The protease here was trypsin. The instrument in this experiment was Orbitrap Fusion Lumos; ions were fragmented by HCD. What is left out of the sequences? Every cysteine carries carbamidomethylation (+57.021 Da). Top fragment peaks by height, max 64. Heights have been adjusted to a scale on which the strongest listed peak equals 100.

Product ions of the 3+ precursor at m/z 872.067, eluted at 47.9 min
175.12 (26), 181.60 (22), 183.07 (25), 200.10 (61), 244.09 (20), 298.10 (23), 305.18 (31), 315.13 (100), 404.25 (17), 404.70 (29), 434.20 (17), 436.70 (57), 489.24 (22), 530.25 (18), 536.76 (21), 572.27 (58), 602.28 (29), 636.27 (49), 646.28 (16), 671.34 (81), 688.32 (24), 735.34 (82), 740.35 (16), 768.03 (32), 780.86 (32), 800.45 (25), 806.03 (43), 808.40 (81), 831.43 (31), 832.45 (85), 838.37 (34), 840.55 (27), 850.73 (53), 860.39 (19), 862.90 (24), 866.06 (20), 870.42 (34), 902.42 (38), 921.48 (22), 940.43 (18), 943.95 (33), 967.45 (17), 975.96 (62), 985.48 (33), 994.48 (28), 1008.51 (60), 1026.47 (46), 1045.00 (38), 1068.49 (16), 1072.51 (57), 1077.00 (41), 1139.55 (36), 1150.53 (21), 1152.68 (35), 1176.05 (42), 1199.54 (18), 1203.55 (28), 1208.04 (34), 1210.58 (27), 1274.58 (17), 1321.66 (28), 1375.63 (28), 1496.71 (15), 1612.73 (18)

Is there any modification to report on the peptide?
Yes, namely oxidation on M19.

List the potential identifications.
AQDFTTFKDGQTAMSIHVM[Oxidation]QGER [99%]

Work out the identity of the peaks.
y1 175.12
b2-NH3 183.07
b2 200.10
internal QD 244.09
b3-NH3 298.10
b3 315.13
y7-CH4SO²⁺ 404.70
y7²⁺ 436.70
y4 489.24
y9²⁺ 536.76
y5-CH4SO 572.27
y10²⁺ 602.28
y5 636.27
b6-H2O 646.28
y6-CH4SO 671.34
y12²⁺ 688.32
y6 735.34
y14²⁺ 780.86
y7-CH4SO 808.40
y15²⁺ 838.37
parent-CH4SO³⁺ 850.73
b16-H2O²⁺ 862.90
parent-H2O³⁺ 866.06
y16-CH4SO²⁺ 870.42
y16²⁺ 902.42
y8-CH4SO 921.48
b17²⁺ 940.43
y17-CH4SO²⁺ 943.95
y17-NH3²⁺ 967.45
y17²⁺ 975.96
y8 985.48
y18-CH4SO²⁺ 994.48
y9-CH4SO 1008.51
y18²⁺ 1026.47
y19-CH4SO²⁺ 1045.00
y19-NH3²⁺ 1068.49
y9 1072.51
y19²⁺ 1077.00
y10-CH4SO 1139.55
y20²⁺ 1150.53
y21-CH4SO²⁺ 1176.05
y21-NH3²⁺ 1199.54
y10 1203.55
y21²⁺ 1208.04
y11 1274.58
y12 1375.63
y14-CH4SO 1496.71